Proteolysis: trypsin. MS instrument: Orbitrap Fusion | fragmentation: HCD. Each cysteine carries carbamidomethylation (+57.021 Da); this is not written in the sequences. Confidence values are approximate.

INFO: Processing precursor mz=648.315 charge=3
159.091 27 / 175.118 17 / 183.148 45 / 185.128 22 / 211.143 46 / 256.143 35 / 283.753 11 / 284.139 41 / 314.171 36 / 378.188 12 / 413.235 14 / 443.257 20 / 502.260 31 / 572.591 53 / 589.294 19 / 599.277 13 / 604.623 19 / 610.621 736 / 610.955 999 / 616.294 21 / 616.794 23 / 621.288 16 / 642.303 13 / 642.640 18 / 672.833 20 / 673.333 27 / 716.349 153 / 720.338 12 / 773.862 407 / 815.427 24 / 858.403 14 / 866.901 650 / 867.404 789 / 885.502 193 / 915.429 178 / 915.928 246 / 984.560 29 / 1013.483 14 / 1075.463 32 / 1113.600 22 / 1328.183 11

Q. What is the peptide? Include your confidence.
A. LPWDSLRPEQ[+0.9840]MSPTER
Confidence: fairly confident

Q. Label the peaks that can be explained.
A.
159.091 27 imm. W / 175.118 17 y1 / 183.148 45 a2 / 185.128 22 unknown / 211.143 46 b2 / 256.143 35 unknown / 283.753 11 unknown / 284.139 41 unknown / 314.171 36 unknown / 378.188 12 unknown / 413.235 14 unknown / 443.257 20 unknown / 502.260 31 y4 / 572.591 53 unknown / 589.294 19 y5 / 599.277 13 b5 / 604.623 19 unknown / 610.621 736 y15+++ / 610.955 999 y15+++ iso1 / 616.294 21 y10++ / 616.794 23 y10++ iso1 / 621.288 16 unknown / 642.303 13 parent-H2O+++ / 642.640 18 parent-NH3+++ / 672.833 20 y11++ / 673.333 27 y11++ iso1 / 716.349 153 y12++ / 720.338 12 y6 / 773.862 407 y13++ / 815.427 24 unknown / 858.403 14 y14-NH3++ / 866.901 650 y14++ / 867.404 789 y14++ iso1 / 885.502 193 unknown / 915.429 178 y15++ / 915.928 246 y15++ iso1 / 984.560 29 unknown / 1013.483 14 unknown / 1075.463 32 y9 / 1113.600 22 unknown / 1328.183 11 unknown